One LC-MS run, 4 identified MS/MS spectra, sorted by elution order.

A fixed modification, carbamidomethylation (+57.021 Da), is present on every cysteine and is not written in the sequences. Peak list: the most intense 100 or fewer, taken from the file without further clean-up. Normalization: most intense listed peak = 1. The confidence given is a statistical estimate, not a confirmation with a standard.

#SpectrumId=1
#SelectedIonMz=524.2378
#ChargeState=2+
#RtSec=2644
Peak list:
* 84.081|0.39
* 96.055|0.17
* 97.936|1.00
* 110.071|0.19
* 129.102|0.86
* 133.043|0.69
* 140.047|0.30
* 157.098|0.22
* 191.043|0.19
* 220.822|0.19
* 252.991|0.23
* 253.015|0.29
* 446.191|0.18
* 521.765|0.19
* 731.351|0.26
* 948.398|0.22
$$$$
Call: VGCFADNHK
Probability: 90%
Taxon: Nematostella vectensis
Identified fragments:
a2: 129.10
imm. C(cam): 133.04
imm. K-NH3: 84.08
y6: 731.35
b2: 157.10
y8: 948.40
imm. H: 110.07
y7++: 446.19

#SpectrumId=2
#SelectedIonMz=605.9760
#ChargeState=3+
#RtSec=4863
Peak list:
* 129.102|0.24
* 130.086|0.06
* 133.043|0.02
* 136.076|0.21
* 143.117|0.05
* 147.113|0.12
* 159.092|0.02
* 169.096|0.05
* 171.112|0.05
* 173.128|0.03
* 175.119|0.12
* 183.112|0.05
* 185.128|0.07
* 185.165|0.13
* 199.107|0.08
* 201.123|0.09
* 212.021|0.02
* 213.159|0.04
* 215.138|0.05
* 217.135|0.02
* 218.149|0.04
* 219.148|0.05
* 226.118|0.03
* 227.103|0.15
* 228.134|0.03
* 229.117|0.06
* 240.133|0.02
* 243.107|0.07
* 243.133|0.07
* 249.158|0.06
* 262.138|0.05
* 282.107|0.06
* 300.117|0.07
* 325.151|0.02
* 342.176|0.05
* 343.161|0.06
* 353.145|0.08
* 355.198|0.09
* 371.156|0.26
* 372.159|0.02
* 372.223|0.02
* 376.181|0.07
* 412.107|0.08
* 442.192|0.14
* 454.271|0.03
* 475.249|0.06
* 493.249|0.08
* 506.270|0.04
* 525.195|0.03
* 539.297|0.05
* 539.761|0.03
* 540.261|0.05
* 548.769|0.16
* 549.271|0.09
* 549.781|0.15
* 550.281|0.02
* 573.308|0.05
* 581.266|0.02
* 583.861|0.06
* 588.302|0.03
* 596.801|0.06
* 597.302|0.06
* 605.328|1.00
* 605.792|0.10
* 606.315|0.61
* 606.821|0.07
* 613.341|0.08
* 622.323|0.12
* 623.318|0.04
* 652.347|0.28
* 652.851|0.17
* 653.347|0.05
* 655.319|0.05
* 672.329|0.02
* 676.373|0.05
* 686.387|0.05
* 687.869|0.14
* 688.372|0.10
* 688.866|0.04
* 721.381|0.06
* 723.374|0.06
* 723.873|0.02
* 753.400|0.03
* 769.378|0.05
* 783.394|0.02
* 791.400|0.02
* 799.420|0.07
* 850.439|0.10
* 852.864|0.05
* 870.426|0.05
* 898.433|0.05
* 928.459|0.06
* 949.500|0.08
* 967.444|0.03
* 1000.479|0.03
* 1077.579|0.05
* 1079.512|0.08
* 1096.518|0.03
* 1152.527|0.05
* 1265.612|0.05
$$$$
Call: (-17.03)-QSTAAAPEKVEVFVNDK
Probability: 99%
Taxon: Nematostella vectensis
Identified fragments:
y11++: 652.35
b4: 371.16
y1-H2O: 129.10
y11++ iso1: 652.85
b5: 442.19
y12++: 687.87
y5: 622.32
y1: 147.11
y7: 850.44
y12++ iso1: 688.37
PEK internal: 355.20
y8: 949.50
b4-H2O: 353.15
y3: 376.18
b3: 300.12
a4: 343.16
y6: 721.38
b3-H2O: 282.11
y1-NH3: 130.09
y13++: 723.37
y4: 475.25
y11++ iso2: 653.35
b15-NH3++: 769.38
y9: 1077.58
y2: 262.14
y9++: 539.30
y14+++: 506.27
b11-NH3++: 539.76
b4 iso1: 372.16
AAP internal: 240.13
y13++ iso1: 723.87

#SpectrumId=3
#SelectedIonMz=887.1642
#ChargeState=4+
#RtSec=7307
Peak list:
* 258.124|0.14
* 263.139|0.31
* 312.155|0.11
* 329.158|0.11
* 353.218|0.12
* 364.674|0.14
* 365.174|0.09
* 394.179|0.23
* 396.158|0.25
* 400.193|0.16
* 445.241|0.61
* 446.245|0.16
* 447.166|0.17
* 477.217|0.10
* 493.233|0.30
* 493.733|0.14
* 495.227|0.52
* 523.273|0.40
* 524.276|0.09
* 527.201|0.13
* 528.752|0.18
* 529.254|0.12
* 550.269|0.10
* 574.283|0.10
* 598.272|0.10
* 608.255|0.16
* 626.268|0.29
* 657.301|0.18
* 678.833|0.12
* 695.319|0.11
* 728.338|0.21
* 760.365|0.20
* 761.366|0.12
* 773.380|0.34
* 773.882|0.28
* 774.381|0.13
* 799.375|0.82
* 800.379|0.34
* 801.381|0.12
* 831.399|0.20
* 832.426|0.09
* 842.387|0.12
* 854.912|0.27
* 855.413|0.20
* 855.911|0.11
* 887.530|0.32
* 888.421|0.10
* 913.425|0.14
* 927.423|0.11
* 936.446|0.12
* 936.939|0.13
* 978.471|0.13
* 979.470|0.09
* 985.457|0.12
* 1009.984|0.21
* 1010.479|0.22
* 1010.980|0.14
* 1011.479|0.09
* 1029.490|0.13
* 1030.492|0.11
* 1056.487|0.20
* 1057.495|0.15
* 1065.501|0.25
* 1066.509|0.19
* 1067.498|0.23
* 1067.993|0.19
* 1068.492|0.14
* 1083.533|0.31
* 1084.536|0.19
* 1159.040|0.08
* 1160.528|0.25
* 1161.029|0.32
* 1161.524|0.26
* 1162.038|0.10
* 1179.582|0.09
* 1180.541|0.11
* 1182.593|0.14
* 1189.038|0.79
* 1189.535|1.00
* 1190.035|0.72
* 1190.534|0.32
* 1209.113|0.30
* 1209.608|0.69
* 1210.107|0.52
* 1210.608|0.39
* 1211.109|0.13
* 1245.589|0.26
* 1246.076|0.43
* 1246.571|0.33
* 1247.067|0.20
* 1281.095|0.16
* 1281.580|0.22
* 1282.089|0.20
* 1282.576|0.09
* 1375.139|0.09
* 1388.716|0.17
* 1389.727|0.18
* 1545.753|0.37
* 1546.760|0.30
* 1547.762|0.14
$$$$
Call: CSGAAPIAAWAIGGEDFYYPEHVGLAFGDGHGPR
Probability: 99%
Taxon: Nematostella vectensis
Identified fragments:
y22++ iso1: 1189.54
b9: 799.38
y22++: 1189.04
y22++ iso2: 1190.04
y5: 523.27
y15: 1545.75
b9 iso1: 800.38
y15++: 773.38
y21++ iso1: 1161.03
y22++ iso3: 1190.53
y11: 1083.53
y15 iso1: 1546.76
y15++ iso1: 773.88
y16++: 854.91
y21++ iso2: 1161.52
y21++: 1160.53
y19++: 1067.50
y18++ iso1: 1010.48
b8: 728.34
y18++: 1009.98
b11: 1056.49
y16++ iso1: 855.41
y19++ iso1: 1067.99
y11 iso1: 1084.54
b7: 657.30
b5: 447.17
y24++: 1281.10
b11 iso1: 1057.50
y15 iso2: 1547.76
y12: 1182.59
y19++ iso2: 1068.49
y18++ iso2: 1010.98
AW internal: 258.12
y9: 913.43
y17++ iso1: 936.94
y15++ iso2: 774.38
y17++: 936.45
y8: 842.39
AAPI internal: 353.22
b10: 985.46
b9 iso2: 801.38
y7: 695.32
y16++ iso2: 855.91
AAW internal: 329.16
y18++ iso3: 1011.48
y5 iso1: 524.28

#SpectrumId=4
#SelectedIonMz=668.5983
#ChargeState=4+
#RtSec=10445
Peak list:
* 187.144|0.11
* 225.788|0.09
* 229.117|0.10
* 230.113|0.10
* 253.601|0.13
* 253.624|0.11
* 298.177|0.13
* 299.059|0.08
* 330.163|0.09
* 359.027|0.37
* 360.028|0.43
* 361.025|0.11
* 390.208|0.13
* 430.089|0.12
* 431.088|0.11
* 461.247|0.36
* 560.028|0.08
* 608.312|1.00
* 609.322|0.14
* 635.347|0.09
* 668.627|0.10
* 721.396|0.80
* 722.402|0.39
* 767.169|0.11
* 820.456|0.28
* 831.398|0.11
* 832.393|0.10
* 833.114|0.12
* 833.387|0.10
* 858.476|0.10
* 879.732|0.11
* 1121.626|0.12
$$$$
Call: LDTLCDLYETLTITQAVIFANTR
Probability: 90%
Identified fragments:
y5: 608.31
y6: 721.40
y6 iso1: 722.40
y4: 461.25
y7: 820.46
y3: 390.21
b7: 831.40
b2: 229.12
TQ internal: 230.11
b3: 330.16

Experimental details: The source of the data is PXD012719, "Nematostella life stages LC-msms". Species sampled: Nematostella vectensis. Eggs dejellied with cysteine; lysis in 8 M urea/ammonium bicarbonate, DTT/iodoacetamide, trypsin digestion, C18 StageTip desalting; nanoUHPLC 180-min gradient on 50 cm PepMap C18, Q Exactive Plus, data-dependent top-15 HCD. Peptides were produced with trypsin as the protease. Fragmentation was done with HCD.